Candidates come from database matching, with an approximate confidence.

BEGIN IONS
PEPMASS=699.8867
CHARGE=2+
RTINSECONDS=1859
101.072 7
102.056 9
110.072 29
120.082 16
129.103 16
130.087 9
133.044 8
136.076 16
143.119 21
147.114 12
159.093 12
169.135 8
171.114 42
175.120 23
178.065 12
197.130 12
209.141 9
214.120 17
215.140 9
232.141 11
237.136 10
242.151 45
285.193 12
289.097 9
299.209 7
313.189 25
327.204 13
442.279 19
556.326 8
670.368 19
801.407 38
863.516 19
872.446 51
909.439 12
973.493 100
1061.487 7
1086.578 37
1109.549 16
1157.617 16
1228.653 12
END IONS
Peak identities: 143.119 -> a2+; 171.114 -> b2+; 175.120 -> y1+; 197.130 -> internal LT-H2O; 214.120 -> internal AAA; 215.140 -> internal LT; 232.141 -> y2+; 242.151 -> b3+; 285.193 -> a4+; 313.189 -> b4+; 327.204 -> internal AAAL; 442.279 -> y4+; 556.326 -> y5+; 670.368 -> y6+; 801.407 -> y7+; 872.446 -> y8+; 973.493 -> y9+; 1086.578 -> y10+; 1157.617 -> y11+; 1228.653 -> y12+
First choice: VAAALTAMNNPLGR, near certain
Chemical formula: C59H103N19O18S; Monoisotopic mass: 1397.7449 Da; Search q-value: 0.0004; From protein: Thymidine phosphorylase (TYMP, A0A9L0T2D6); Protein positions: 269-282; Neutral mass: 1397.759 Da

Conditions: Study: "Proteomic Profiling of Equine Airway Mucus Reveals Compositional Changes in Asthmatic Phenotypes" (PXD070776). The sample originates from Equus caballus. The sample: material: airway mucus from bronchoalveolar lavage fluid; extract: Alcian Blue precipitated mucus pellet, FASP tryptic digest. Enzyme used for proteolysis: trypsin. Data were collected with HCD fragmentation on Q Exactive HF.